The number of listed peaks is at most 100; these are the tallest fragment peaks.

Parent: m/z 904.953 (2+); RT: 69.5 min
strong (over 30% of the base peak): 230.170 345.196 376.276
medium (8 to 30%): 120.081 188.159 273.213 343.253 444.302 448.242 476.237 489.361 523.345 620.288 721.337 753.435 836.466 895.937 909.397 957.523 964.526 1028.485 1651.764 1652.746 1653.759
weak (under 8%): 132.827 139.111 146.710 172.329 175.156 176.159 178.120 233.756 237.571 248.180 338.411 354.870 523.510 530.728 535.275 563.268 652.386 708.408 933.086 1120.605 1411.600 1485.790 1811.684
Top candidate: (tmt)-DMSGTMGFTEFK(tmt) (99%)
Mods: a TMT 6/10/11-plex tag on the N-terminus and a TMT 6/10/11-plex tag on K12; Molecular formula: C74[13C]8H127N15[15N]2O24S2; Calculated monoisotopic mass: 1807.8890 Da; Share of listed intensity explained: 58%; Cleavages seen: 11 of 11; Protein match: EF-hand domain-containing protein (SRI, G1T9I4); Protein positions: 309-320; Residues whose order the peaks leave open: none
Labelled peaks: y1 +K(tmt) = 376.276 | y2 +F = 523.345 | y3 +E = 652.386 | y4 +T = 753.435 | y6 +GF = 957.523 | b1 +(tmt)-D = 345.196 | b2 +M = 476.237 | b3 +S = 563.268 | b4 +G = 620.288 | b5 +T = 721.337 | b7 +MG = 909.397 | a2 = 448.242 | a3 = 535.275 | prec-18^2+ = 895.937 | Imm-F = 120.081 | intact tag = 230.170

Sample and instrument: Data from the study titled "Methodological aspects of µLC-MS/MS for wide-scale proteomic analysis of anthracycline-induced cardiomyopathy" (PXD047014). Biological source: Oryctolagus cuniculus. Sample details: strain: New Zealand White; material: left ventricular myocardium; tmt channels: daunorubicin-treated and saline control, 3 animals each. The protease here was trypsin. Instrument = Q Exactive; fragmentation = HCD.